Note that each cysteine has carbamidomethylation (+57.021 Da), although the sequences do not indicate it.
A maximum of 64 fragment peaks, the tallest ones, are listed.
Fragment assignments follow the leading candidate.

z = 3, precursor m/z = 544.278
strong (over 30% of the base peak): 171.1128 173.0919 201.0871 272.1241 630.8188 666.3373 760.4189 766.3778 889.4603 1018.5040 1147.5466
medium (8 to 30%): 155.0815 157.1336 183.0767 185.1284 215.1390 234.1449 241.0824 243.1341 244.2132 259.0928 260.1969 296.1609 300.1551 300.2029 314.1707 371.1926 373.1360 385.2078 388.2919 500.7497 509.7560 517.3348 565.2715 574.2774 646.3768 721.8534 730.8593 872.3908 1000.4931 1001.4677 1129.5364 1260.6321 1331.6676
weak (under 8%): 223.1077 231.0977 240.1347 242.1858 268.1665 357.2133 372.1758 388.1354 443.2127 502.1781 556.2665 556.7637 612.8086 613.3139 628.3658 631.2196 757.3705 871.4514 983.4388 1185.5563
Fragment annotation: 157.1336 = int. AL-CO | 171.1128 = b2+ | 173.0919 = int. AE-CO | 183.0767 = int. AE-H2O | 185.1284 = int. AL | 201.0871 = int. AE | 215.1390 = int. LE-CO | 231.0977 = int. EE-CO | 241.0824 = int. EE-H2O | 242.1858 = y2-H2O+ | 243.1341 = int. LE | 259.0928 = int. EE | 260.1969 = y2+ | 272.1241 = int. AEA | 296.1609 = int. EAL-H2O | 300.1551 = b3+ | 314.1707 = int. EAL | 371.1926 = b4+ | 372.1758 = int. LEE | 373.1360 = int. EEN | 385.2078 = int. AEAL | 388.1354 = int. EEE | 388.2919 = y3+ | 443.2127 = int. EALE | 500.7497 = y8-H2O++ | 502.1781 = int. EEEN | 509.7560 = y8++ | 517.3348 = y4+ | 565.2715 = y9-H2O++ | 574.2774 = y9++ | 613.3139 = b6+ | 628.3658 = y5-H2O+ | 630.8188 = y10++ | 646.3768 = y5+ | 666.3373 = y11++ | 721.8534 = y12-H2O++ | 730.8593 = y12++ | 757.3705 = y13-H2O++ | 760.4189 = y6+ | 766.3778 = y13++ | 871.4514 = y7-H2O+ | 889.4603 = y7+ | 1000.4931 = y8-H2O+ | 1018.5040 = y8+ | 1129.5364 = y9-H2O+ | 1147.5466 = y9+ | 1260.6321 = y10+ | 1331.6676 = y11+
Proposed peptides:
1. VAEALEEENEEKLK - 0.99
Formula: C69H115N17O28
Bonds covered: 12 of 13
Stretches of unproven order: L13-K14

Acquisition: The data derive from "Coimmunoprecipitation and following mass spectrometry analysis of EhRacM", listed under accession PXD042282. Species sampled: Entamoeba histolytica HM-1:IMSS. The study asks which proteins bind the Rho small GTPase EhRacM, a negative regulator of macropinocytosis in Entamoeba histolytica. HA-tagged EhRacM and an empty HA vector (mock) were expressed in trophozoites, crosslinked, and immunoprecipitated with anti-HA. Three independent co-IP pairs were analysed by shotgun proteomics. Recorded for this sample: strain: HM-1:IMSS; material: trophozoites; genotype: empty vector (pEhEx-HA mock); treatment: DSP crosslinking; medium: BIS medium; extract: anti-HA co-immunoprecipitation eluate. Protein digestion was performed with trypsin. For these measurements the instrument was Orbitrap Fusion Lumos.